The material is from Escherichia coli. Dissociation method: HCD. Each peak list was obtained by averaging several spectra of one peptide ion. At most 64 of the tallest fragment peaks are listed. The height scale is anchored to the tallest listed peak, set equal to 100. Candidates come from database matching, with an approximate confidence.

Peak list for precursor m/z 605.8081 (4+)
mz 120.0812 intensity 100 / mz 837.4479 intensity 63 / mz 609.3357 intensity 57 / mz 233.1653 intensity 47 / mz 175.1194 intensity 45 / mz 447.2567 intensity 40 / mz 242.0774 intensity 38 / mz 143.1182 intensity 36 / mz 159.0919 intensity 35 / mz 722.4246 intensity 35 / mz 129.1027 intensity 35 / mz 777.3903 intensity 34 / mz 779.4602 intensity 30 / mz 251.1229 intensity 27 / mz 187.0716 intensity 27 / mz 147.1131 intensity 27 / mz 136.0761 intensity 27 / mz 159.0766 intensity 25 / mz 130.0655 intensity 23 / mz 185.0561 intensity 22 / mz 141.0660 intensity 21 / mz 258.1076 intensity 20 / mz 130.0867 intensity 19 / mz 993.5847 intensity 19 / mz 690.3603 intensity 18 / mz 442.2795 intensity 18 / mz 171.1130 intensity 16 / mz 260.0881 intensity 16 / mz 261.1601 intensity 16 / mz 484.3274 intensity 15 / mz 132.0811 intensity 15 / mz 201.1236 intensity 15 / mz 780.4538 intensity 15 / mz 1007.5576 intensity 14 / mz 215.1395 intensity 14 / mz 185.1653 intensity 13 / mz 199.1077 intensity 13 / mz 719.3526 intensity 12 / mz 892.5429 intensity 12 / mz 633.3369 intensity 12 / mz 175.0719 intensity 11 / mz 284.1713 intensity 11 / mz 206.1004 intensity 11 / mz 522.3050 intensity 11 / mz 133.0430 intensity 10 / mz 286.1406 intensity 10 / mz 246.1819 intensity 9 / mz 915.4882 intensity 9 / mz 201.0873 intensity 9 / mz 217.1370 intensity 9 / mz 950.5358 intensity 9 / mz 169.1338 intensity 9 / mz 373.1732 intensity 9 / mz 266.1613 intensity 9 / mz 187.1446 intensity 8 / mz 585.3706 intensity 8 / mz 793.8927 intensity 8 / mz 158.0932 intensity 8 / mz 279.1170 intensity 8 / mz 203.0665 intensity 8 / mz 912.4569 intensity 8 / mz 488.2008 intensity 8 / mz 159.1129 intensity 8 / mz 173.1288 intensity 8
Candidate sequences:
1. GLLGGEAWSSWHKEDSIHVGVR, tentative
Peaks accounted for: 175.1194 [y1]; 143.1182 [a2]; 159.0919 [imm W]; 171.1130 [b2]; 284.1713 [y5²⁺]; 158.0932 [y1-NH3]